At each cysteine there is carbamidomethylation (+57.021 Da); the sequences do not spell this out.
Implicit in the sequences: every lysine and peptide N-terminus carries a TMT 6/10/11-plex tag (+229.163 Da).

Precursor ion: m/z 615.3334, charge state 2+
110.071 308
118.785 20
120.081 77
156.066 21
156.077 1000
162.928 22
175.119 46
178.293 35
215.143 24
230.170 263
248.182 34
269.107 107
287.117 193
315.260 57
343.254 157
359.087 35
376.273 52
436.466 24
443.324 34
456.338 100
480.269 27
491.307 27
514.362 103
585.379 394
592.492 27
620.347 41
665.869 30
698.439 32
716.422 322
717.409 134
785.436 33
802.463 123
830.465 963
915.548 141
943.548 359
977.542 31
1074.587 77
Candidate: LLEMNLMH, probability 99%
PTMs: only the fixed ones; Elemental formula: C51[13C]4H93N12[15N]O14S2; Theoretical neutral mass: 1228.6511 Da; Mass error: +0.9 ppm; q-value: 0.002; Observed mass: 1228.652 Da; Peptide ends: one end was not made by the enzyme; Order taken from the database: none
Interpreted peaks:
110.07 imm. H
156.08 y1
230.17 tag ion
269.11 y2-H2O
287.12 y2
315.26 a1
343.25 b1
456.34 b2
585.38 b3
716.42 b4
830.47 b5
915.55 a6
943.55 b6
1074.59 b7

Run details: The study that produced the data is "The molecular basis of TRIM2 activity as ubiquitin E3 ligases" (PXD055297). Organisms in this study: Homo sapiens and Mus musculus. Experimental condition: method: TMT isobaric labelling, high pH reversed-phase fractionation, nanoLC-MS/MS DDA; fraction: fraction 3. Digestion: trypsin. MS/MS fragmentation: HCD.